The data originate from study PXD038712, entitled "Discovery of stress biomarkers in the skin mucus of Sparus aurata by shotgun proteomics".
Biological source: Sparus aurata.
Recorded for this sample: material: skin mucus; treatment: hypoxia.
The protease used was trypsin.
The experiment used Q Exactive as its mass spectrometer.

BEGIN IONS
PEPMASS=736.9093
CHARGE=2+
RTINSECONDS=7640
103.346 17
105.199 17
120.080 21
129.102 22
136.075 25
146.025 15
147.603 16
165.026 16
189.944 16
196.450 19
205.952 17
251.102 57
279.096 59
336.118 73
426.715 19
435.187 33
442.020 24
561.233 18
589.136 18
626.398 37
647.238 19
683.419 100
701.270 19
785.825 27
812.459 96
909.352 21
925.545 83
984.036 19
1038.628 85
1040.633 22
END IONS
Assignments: 626.40 = y6, 683.42 = y7 +G, 812.46 = y8 +E, 925.55 = y9 +L, 1038.63 = y10 +L, 279.10 = b2 +DY, 336.12 = b3 +G, 435.19 = b4 +V, 251.10 = a2, 136.08 = Y immonium
Interpretation: DYGVLLEGPGIALR (firm, 99%)
Modified residues: none
Chemical formula: C67H109N17O20
Calculated mass: 1471.8035 Da
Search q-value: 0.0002
Source protein: Thioredoxin-dependent peroxide reductase, mitochondrial (PRDX3, A0A671XM95)
Position in protein: 183-196
Observed mass: 1471.804 Da